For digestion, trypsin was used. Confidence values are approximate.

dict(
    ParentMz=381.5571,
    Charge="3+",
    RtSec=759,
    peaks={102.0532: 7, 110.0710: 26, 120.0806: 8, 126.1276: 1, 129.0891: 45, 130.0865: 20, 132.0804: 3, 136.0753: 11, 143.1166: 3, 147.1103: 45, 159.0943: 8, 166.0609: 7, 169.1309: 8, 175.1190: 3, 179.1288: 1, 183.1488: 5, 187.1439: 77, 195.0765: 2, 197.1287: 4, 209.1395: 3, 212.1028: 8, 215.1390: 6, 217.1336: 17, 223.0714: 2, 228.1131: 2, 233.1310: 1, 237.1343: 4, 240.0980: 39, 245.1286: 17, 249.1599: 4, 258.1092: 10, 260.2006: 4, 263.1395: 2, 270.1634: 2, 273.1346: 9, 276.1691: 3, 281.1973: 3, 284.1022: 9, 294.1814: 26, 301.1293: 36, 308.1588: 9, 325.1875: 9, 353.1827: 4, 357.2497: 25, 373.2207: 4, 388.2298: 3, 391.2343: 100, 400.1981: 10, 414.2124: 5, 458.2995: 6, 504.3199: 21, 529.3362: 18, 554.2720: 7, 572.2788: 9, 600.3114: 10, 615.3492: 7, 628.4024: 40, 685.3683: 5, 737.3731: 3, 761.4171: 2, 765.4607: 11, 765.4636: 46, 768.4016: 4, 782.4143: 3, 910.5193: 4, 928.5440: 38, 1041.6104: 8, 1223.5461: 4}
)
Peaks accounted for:
* 147.1103 = y1 +K
* 260.2006 = y2 +L
* 357.2497 = y3 +P
* 179.1288 = y3++
* 458.2995 = y4 +T
* 529.3362 = y5 +A
* 628.4024 = y6 +V
* 765.4607 = y7 +H
* 1041.6104 = y9 +IY
* 215.1390 = b2 +TI
* 685.3683 = b6
* 130.0865 = y1-NH3
* 910.5193 = y8-H2O
* 197.1287 = b2-H2O
* 768.4016 = b7-H2O
* 187.1439 = a2
* 400.1981 = internal-YHV
* 414.2124 = internal-IYH
* 110.0710 = immonium H
* 136.0753 = immonium Y
Call: TIYHVATPLK
Confidence: 99%
Modifications: none | Monoisotopic mass: 1141.6495 Da | Share of listed intensity explained: 36% | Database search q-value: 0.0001 | Precursor neutral mass: 1141.649 Da | Order not fixed by the main ion series: none